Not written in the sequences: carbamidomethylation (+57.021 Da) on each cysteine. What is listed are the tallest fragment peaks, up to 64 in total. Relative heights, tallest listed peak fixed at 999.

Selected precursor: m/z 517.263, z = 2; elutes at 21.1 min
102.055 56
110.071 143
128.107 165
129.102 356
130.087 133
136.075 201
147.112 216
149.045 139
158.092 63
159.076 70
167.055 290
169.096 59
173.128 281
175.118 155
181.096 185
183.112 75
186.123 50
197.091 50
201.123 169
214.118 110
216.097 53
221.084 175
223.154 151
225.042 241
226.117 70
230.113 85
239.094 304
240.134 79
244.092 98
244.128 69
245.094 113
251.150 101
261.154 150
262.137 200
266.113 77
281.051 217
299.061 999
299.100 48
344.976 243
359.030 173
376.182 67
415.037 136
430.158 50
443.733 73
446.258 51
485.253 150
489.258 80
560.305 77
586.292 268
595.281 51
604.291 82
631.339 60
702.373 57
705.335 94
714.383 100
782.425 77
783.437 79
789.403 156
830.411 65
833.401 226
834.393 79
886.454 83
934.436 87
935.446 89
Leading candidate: VTGATDLDNK
P(correct): 99%
Calculated monoisotopic mass: 1032.5088 Da
Intensity explained: 29%
Order not shown by the fragments: G3-A4
What each peak is: 129.10 y1-H2O, 130.09 y1-NH3, 147.11 y1, 173.13 a2, 183.11 b2-H2O, 201.12 b2, 230.11 int(TGA), 240.13 b3-H2O, 244.13 y2-NH3, 261.15 y2, 376.18 y3, 489.26 y4, 586.29 y5-H2O, 604.29 y5, 705.34 y6, 833.40 y8, 934.44 y9, 935.45 y9 iso1

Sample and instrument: Digest: trypsin. Measurements were performed with Q Exactive HF-X as the instrument.